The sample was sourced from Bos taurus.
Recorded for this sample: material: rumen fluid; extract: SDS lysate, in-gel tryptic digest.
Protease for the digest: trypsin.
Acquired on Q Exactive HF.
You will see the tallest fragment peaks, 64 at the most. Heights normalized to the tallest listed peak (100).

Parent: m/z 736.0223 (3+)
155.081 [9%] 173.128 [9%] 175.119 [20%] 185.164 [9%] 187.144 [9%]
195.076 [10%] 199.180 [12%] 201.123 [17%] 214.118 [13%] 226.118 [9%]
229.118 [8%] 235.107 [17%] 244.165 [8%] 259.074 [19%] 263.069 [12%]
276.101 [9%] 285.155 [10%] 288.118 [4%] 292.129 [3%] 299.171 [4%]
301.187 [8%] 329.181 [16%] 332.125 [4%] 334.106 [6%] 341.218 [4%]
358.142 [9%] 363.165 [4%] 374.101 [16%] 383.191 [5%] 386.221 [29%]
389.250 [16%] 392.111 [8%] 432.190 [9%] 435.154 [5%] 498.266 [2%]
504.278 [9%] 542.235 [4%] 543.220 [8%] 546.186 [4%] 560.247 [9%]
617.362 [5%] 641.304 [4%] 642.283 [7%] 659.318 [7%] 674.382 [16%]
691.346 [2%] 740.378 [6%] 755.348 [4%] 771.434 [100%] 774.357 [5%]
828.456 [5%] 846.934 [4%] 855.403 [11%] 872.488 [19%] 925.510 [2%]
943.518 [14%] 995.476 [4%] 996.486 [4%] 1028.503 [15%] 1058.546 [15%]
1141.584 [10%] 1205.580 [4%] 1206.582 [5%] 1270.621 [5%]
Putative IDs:
1) QM[+15.9949]VGQVNVEM[+15.9949]DATPGIDLTR | 99%
Mods: oxidation on M2 and oxidation on M10; Formula: C90H152N26O34S2
Annotated peaks: 771.434 = y7 | 386.221 = y7++ | 175.119 = y1 | 872.488 = y8 | 259.074 = b2-NH3 | 201.123 = int(VE-CO) | 389.250 = y3 | 674.382 = y6 | 329.181 = y6-NH3++ | 374.101 = int(EM[+15.9949]D-H2O) | 1058.546 = y10 | 943.518 = y9 | 214.118 = int(VN) | 263.069 = int(M[+15.9949]D) | 855.403 = b8-NH3 | 1141.584 = y11-CH4SO | 285.155 = int(VGQ) | 155.081 = int(PG) | 432.190 = b4 | 560.247 = b5 | 276.101 = b2 | 358.142 = b3-NH3 | 504.278 = y4 | 229.118 = int(VE) | 392.111 = int(EM[+15.9949]D) | 543.220 = b5-NH3 | 659.318 = b6 | 334.106 = int(M[+15.9949]DA) | 1270.621 = y12-CH4SO | 1206.582 = y11 iso1 | 383.191 = int(PGID) | 435.154 = int(M[+15.9949]DAT) | 617.362 = y5 | 641.304 = b6-H2O | 288.118 = int(DAT) | 1205.580 = y11 | 542.235 = b5-H2O | 755.348 = b7-H2O | 925.510 = y9-H2O